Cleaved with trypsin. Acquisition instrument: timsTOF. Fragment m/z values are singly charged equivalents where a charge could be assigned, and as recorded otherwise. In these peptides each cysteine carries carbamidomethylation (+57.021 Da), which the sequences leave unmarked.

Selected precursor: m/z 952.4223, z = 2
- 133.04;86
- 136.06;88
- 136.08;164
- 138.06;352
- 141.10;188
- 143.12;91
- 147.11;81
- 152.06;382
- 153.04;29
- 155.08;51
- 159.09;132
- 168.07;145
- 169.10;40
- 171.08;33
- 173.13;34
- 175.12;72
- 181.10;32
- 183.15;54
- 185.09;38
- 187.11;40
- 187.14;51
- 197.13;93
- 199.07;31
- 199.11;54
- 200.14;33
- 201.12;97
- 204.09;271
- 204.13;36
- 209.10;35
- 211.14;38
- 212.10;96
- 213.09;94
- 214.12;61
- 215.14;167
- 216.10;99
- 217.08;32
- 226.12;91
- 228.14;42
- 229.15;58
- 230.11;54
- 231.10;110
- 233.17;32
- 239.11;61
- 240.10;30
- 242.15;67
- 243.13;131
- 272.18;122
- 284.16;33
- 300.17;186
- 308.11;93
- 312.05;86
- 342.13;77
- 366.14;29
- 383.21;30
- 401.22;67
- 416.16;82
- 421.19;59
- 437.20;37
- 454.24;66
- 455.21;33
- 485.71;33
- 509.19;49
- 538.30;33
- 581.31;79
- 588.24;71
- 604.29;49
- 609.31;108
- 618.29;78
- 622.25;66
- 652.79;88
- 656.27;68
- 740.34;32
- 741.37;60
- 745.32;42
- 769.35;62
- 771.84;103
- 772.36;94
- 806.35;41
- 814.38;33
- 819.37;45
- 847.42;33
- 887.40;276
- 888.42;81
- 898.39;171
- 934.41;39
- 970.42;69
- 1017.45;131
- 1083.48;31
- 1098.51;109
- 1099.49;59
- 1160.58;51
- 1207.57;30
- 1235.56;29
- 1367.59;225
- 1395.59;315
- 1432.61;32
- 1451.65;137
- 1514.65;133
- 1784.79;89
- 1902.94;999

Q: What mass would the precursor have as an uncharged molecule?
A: Result 1902.830 Da; calc: (m/z − 1.00728) × 2.

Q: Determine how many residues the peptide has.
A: Residues: 15.

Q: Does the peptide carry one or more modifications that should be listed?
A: Negative.

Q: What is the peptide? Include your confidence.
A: IWTAHYDPNHCFIET
Confidence: 99%

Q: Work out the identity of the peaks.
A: b11 at 1395.59; b7 at 887.40; a11 at 1367.59; b2 at 300.17; imm. Y at 136.08; imm. W at 159.09; y8 at 1017.45; a2 at 272.18; y2-H2O at 231.10; b9 at 1098.51; b5 at 609.31; b12++ at 771.84; b14 at 1784.79; imm. C(cam) at 133.04; int. HYD at 416.16; b10++ at 618.29; b3 at 401.22; b4-H2O at 454.24; int. PNHCFI at 769.35; int. CFI at 421.19; int. PNHC at 509.19; b13-H2O++ at 819.37; y6 at 806.35; y11 at 1432.61; a10 at 1207.57; b3-H2O at 383.21; b10 at 1235.56

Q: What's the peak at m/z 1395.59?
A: The peak at m/z 1395.59 is assigned to b11, which represents the first 11 residues (IWTAHYDPNHC), charge 1+.

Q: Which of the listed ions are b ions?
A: b2, b3, b5, b7, b9, b10, b11, b12 and b14.